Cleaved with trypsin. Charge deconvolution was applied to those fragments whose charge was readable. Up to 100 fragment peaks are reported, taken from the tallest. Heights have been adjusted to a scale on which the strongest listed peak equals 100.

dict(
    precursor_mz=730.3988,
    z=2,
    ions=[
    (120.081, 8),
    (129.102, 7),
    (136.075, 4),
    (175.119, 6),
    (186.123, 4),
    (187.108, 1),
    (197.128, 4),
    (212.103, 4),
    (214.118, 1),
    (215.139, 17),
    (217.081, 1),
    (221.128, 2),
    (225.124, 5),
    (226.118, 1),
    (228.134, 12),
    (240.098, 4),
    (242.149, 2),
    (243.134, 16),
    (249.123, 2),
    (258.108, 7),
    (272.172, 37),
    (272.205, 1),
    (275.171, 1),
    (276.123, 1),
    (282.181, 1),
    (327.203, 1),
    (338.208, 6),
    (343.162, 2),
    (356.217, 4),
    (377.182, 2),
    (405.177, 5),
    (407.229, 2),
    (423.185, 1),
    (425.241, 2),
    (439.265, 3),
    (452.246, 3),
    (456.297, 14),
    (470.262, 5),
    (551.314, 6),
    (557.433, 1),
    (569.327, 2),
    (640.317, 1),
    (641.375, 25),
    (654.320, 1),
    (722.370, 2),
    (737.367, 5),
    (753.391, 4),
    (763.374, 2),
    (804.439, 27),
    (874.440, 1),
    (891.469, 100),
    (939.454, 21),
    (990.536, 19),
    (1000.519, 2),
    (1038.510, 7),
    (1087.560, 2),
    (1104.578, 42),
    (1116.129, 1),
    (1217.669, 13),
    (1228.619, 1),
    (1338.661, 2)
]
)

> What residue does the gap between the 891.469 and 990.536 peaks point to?
The spacing of 99.067 matches valine (V), whose residue mass is 99.068.

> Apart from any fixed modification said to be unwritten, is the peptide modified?
None.

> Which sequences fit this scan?
ELLNVSYGQPLAR
Confidence: 0.99
Alternatives: none

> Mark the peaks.
136.08 [immonium Y] | 175.12 [y1] | 186.12 [NV-28 internal] | 187.11 [VS internal] | 214.12 [NV internal] | 215.14 [a2] | 225.12 [b2-18] | 226.12 [QP internal] | 228.13 [LN internal] | 243.13 [b2] | 282.18 [PLA internal] | 327.20 [LNV internal] | 338.21 [b3-18] | 356.22 [b3] | 439.27 [y4-17] | 452.25 [b4-18] | 456.30 [y4] | 470.26 [b4] | 551.31 [b5-18] | 569.33 [b5] | 641.38 [y6] | 804.44 [y7] | 874.44 [y8-17] | 891.47 [y8] | 990.54 [y9] | 1087.56 [y10-17] | 1104.58 [y10] | 1217.67 [y11]

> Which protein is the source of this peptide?
Protein argonaute-2-like (LOC113497680, A0A7E5VYF7, Trichoplusia ni), residues 578 to 590.

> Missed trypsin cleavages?
Count: 0.

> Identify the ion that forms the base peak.
The peak at m/z 891.469 is assigned to y8, which represents the last 8 residues (SYGQPLAR), charge 1+.

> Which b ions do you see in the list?
b2, b3, b4 and b5.